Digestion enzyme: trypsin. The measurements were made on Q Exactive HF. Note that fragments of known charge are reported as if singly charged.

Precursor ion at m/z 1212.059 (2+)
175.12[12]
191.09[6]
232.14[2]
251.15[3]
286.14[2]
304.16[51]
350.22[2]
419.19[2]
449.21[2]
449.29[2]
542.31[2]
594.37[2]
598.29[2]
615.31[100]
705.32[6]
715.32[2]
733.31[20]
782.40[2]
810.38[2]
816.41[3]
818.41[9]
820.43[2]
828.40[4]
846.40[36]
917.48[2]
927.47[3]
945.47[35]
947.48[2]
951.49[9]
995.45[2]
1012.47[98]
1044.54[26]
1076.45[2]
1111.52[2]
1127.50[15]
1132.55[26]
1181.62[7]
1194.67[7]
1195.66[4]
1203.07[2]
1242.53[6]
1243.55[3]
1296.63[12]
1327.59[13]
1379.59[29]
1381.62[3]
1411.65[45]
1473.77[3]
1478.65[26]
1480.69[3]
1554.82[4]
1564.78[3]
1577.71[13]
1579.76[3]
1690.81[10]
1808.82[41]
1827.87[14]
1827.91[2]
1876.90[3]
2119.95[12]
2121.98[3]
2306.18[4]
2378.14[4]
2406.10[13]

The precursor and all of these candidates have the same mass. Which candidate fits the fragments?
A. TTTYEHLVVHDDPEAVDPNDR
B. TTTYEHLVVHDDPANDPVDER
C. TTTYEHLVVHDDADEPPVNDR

B (TTTYEHLVVHDDPANDPVDER). b and y ion matches: 16 for A, 20 for B and 16 for C.

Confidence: 99%
Marked peaks: 175.12 = y(1), 304.16 = y(2), 419.19 = y(3), 615.31 = y(5), 1012.47 = y(9), 1127.50 = y(10), 1242.53 = y(11), 1379.59 = y(12), 1478.65 = y(13), 1577.71 = y(14), 1690.81 = y(15), 1827.87 = y(16), 733.31 = b(6), 846.40 = b(7), 945.47 = b(8), 1044.54 = b(9), 1296.63 = b(11), 1411.65 = b(12), 1808.82 = b(16), 2119.95 = b(19), 598.29 = y(5)-NH3, 995.45 = y(9)-NH3, 286.14 = b(3)-H2O, 449.21 = b(4)-H2O, 828.40 = b(7)-H2O, 927.47 = b(8)-H2O, 705.32 = a(6), 818.41 = a(7), 917.48 = a(8), 251.15 = int. HL, 350.22 = int. HLV, 449.29 = int. HLVV